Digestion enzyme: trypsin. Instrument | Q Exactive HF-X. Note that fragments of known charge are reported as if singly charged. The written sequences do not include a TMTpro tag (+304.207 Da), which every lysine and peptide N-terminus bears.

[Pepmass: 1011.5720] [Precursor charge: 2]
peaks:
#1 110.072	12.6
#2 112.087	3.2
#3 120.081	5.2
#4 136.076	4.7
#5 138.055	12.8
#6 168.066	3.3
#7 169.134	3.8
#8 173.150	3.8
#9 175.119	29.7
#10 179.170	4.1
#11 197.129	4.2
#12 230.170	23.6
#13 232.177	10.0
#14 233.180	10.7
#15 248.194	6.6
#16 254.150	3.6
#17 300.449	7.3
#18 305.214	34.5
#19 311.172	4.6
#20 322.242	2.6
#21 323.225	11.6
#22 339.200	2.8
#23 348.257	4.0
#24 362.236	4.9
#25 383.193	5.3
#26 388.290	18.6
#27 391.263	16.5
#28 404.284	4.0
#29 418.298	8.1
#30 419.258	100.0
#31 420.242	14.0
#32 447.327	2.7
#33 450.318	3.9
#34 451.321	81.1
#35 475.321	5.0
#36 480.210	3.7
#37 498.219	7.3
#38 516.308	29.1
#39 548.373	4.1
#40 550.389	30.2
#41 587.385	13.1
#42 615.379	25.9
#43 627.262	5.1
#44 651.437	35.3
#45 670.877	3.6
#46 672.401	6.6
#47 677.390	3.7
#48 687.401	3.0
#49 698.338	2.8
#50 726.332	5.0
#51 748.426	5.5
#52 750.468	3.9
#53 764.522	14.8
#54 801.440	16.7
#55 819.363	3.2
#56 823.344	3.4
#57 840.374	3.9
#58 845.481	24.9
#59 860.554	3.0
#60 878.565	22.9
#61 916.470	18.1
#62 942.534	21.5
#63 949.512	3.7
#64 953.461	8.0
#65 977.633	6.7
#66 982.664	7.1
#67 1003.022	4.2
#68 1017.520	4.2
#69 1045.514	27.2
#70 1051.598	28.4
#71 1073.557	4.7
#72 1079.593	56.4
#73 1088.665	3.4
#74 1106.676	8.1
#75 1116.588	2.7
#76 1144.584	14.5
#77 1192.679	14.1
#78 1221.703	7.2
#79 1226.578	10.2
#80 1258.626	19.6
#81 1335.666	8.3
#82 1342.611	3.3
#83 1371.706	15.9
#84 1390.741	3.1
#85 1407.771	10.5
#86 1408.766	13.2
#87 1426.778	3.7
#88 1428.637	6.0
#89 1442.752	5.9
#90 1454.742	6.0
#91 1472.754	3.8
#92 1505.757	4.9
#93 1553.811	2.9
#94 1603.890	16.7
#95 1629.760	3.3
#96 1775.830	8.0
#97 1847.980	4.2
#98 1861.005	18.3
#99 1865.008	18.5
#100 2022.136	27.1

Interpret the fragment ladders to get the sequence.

The neutral mass calculated from the precursor m/z 1011.5720 and charge 2+ is 2021.129 Da.

The y ions, taken from the C-terminus, build up from water plus a proton (19.018):
y1 451.321: +432.303 = K(+304.21)
y2 550.389: +99.068 = V
y3 651.437: +101.048 = T
y4 764.522: +113.085 = L/I
y5 878.565: +114.043 = N
y6 977.633: +99.068 = V
y7 1106.676: +129.043 = tentatively E
y8 1221.703: +115.027 = D
y? 1407.771: +186.068 = a gap consistent with W, or A + D, or E + G
y? 1603.890: +196.119 = a gap consistent with P + V
Last y ion to MH+: 418.25 = N with the terminal +304.21

The b ions, taken from the N-terminus, build up from a proton (1.007):
b1 419.258: +418.251 = N with the terminal +304.21
b2 516.308: +97.050 = P
b3 615.379: +99.071 = V
b4 672.401: +57.022 = G
b5 801.440: +129.039 = E
b6 916.470: +115.030 = D
b7 1045.514: +129.044 = tentatively E
b8 1144.584: +99.070 = V
b9 1258.626: +114.042 = N
b10 1371.706: +113.080 = L/I
b11 1472.754: +101.048 = T
Subtract the last b ion from the whole peptide (MH+, less water): 531.37 = a gap consistent with K(+304.21) + V

Sequence with mass gaps: NPVGED[gap 129.044]VNLTVK. Any L could be I.

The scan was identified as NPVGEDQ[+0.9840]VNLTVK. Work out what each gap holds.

129.044 Da is Q[+0.9840], whose residues add up to 129.043.
Its calculated mass is 2021.129 Da, and the precursor gives 2021.129.

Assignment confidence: very strong
What each peak is: 451.32 (y1) | 550.39 (y2) | 651.44 (y3) | 764.52 (y4) | 878.57 (y5) | 977.63 (y6) | 1106.68 (y7) | 1221.70 (y8) | 1407.77 (y10) | 1603.89 (y12) | 419.26 (b1) | 516.31 (b2) | 615.38 (b3) | 672.40 (b4) | 801.44 (b5) | 916.47 (b6) | 1045.51 (b7) | 1144.58 (b8) | 1258.63 (b9) | 1371.71 (b10) | 1472.75 (b11) | 860.55 (y5-H2O) | 1088.67 (y7-H2O) | 1390.74 (y10-NH3) | 1454.74 (b11-H2O) | 1553.81 (b12-H2O) | 391.26 (a1) | 587.39 (a3) | 1017.52 (a7) | 1116.59 (a8) | 2022.14 (prec) | 169.13 (internal-PV-CO) | 197.13 (internal-PV) | 254.15 (internal-PVG) | 383.19 (internal-PVGE) | 498.22 (internal-PVGED) | 627.26 (internal-PVGEDQ[+0.9840]) | 305.21 (tag ion) | 1408.77 (y10 iso1)